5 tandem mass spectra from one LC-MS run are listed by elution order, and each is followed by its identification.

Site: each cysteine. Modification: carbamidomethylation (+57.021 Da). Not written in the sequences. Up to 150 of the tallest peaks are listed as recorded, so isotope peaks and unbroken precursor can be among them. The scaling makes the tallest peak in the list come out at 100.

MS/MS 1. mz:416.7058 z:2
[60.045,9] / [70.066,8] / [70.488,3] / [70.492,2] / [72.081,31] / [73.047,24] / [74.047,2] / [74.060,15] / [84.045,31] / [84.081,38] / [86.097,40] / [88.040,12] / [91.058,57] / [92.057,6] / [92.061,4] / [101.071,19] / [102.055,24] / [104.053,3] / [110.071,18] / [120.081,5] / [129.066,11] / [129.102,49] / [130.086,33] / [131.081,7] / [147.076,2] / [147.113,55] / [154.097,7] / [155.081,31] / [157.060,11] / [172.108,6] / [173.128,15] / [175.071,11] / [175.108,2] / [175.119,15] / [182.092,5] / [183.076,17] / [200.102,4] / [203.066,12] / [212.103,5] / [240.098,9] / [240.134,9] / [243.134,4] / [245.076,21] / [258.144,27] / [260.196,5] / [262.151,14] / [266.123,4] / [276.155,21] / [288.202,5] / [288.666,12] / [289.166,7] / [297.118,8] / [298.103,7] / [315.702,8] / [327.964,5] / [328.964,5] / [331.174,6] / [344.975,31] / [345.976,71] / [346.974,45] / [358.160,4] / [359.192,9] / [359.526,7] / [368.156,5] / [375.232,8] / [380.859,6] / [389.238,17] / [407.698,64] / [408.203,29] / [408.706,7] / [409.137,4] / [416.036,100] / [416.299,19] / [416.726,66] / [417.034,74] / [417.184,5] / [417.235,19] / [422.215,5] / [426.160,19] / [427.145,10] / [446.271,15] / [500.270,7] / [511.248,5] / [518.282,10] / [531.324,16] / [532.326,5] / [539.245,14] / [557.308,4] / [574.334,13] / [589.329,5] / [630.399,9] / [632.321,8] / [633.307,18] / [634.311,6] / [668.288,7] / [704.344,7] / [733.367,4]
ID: QADEIEK, probability 99%
Modifications: none | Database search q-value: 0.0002 | Protein match: Actin-related protein 2/3 complex subunit 4 (ARPC4, P59998) | Taxon: Homo sapiens
Fragment assignments:
- 84.045: imm(E-H2O)
- 84.081: imm(K-NH3)
- 86.097: imm(L/I)
- 88.040: imm(D)
- 101.071: a1
- 102.055: imm(E)
- 129.102: y1-H2O
- 130.086: y1-NH3
- 147.113: y1
- 172.108: a2
- 182.092: b2-H2O
- 183.076: b2-NH3
- 200.102: b2
- 258.144: y2-H2O
- 276.155: y2
- 297.118: b3-H2O
- 298.103: b3-NH3
- 358.160: int. DEI
- 389.238: y3
- 407.698: prec-H2O++
- 408.203: prec-H2O++ isotope
- 408.706: prec-H2O++ 2nd isotope
- 426.160: b4-H2O
- 427.145: b4-NH3
- 500.270: y4-H2O
- 518.282: y4
- 539.245: b5-H2O
- 633.307: y5
- 634.311: y5 isotope
- 668.288: b6-H2O
- 704.344: y6

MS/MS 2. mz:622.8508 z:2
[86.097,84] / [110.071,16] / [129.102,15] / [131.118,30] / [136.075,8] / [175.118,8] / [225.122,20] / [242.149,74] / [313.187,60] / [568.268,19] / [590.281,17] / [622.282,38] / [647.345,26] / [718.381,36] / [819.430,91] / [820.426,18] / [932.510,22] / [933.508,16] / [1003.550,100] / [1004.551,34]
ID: LQAITASSANLR, probability 99%
Modifications: none | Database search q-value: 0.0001 | Protein match: Lysine-specific demethylase 2A (KDM2A, Q9Y2K7) | Taxon: Homo sapiens
Fragment assignments:
- 86.097: imm(L/I)
- 175.118: y1
- 225.122: b2-NH3
- 242.149: b2
- 313.187: b3
- 647.345: y6
- 718.381: y7
- 819.430: y8
- 932.510: y9
- 933.508: y9 isotope
- 1003.550: y10
- 1004.551: y10 isotope

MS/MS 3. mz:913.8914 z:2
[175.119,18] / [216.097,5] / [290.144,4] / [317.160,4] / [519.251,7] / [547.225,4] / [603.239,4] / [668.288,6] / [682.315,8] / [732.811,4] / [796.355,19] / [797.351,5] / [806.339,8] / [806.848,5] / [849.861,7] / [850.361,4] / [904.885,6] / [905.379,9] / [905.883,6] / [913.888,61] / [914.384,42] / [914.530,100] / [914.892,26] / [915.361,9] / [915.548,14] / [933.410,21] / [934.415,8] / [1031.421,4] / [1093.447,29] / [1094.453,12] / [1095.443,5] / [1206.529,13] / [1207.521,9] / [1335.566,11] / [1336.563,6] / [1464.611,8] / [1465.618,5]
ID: GASFEELCHNYTQDR, probability 99%
Modifications: only the fixed ones | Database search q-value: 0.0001 | Protein match: Unconventional myosin-XVIIIa (MYO18A, Q92614) | Taxon: Homo sapiens
Fragment assignments:
- 175.119: y1
- 216.097: b3
- 290.144: y2
- 519.251: y4
- 547.225: y8++
- 603.239: b6-H2O
- 668.288: y10++
- 682.315: y5
- 732.811: y11++
- 796.355: y6
- 806.339: y12++
- 806.848: y12++ isotope
- 849.861: y13++
- 850.361: y13++ isotope
- 904.885: prec-H2O++
- 905.379: prec-NH3++
- 905.883: prec-NH3++ isotope
- 913.888: prec++
- 914.384: prec++ isotope
- 914.892: prec++ 2nd isotope
- 933.410: y7
- 934.415: y7 isotope
- 1031.421: b9
- 1093.447: y8
- 1094.453: y8 isotope
- 1206.529: y9
- 1335.566: y10
- 1336.563: y10 isotope
- 1464.611: y11
- 1465.618: y11 isotope

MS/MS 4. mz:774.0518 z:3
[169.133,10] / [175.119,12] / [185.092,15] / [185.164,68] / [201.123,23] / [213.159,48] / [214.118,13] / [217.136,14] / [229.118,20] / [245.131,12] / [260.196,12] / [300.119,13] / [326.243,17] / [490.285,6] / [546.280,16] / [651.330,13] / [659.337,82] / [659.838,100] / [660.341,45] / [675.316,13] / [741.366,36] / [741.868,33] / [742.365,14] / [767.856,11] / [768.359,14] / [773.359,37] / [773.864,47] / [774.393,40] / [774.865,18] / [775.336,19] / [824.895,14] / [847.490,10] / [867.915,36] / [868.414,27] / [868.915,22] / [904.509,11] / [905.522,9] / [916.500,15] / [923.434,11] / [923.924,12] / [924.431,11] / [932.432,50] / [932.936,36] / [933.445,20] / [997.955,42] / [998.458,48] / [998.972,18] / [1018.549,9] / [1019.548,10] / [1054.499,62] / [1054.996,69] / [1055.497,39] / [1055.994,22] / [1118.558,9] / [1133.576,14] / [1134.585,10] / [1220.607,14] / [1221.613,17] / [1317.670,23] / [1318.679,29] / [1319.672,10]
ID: VILMESLCQQSDKLEHFSR, probability 99%
Modifications: only the fixed ones | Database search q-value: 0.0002 | Protein match: Cytospin-A (SPECC1L, Q69YQ0) | Taxon: Homo sapiens
Fragment assignments:
- 175.119: y1
- 185.164: a2
- 201.123: int. SL
- 213.159: b2
- 217.136: int. LM-CO
- 245.131: int. LM
- 326.243: b3
- 546.280: y4
- 675.316: y5
- 767.856: y12++
- 768.359: y12++ isotope
- 867.915: y14++
- 868.414: y14++ isotope
- 868.915: y14++ 2nd isotope
- 916.500: y7
- 923.434: y15-H2O++
- 923.924: y15-NH3++
- 924.431: y15-NH3++ isotope
- 932.432: y15++
- 932.936: y15++ isotope
- 933.445: y15++ 2nd isotope
- 997.955: y16++
- 998.458: y16++ isotope
- 1054.499: y17++
- 1054.996: y17++ isotope
- 1055.497: y17++ 2nd isotope
- 1055.994: y17++ 3rd isotope
- 1118.558: y9
Further peaks fit a co-eluting peptide: VEPSDNGPLFTELK, charge 2, m/z 773.40; its peaks: b2 229.118, y2 260.196, y4 490.285, y7 847.490, y8 904.509, y9 1018.549, y10 1133.576, y11 1220.607, y12 1317.670

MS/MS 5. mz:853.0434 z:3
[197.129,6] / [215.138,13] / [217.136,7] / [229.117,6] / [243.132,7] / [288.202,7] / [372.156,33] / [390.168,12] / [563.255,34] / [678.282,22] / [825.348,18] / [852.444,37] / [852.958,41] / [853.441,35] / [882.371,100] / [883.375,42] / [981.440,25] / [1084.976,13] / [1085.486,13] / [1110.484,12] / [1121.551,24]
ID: ELM(ox)WLNEKEEEEVGFDWSDR, probability 90%
Modifications: oxidation on M3 | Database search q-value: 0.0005 | Protein match: Plectin (PLEC, Q15149) | Taxon: Homo sapiens
Fragment assignments:
- 215.138: a2
- 229.117: int. EV
- 243.132: b2
- 372.156: b3-H2O
- 390.168: b3
- 563.255: y4
- 678.282: y5
- 825.348: y6
- 882.371: y7
- 883.375: y7 isotope
- 981.440: y8
- 1110.484: y9

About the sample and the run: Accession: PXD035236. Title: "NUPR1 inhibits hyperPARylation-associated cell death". The specimen is from Homo sapiens. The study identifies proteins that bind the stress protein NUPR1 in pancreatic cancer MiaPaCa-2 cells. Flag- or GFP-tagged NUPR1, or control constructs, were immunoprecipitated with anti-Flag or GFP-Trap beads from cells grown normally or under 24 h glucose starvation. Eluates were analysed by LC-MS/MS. Sample conditions: strain: MiaPaCa-2; material: cell lysate immunoprecipitate; genotype: Flag-NUPR1 overexpression; treatment: control (complete DMEM); time: 24 h; extract: anti-Flag immunoprecipitation. Proteins were subjected to digestion with trypsin. Setup: Q Exactive Plus, HCD.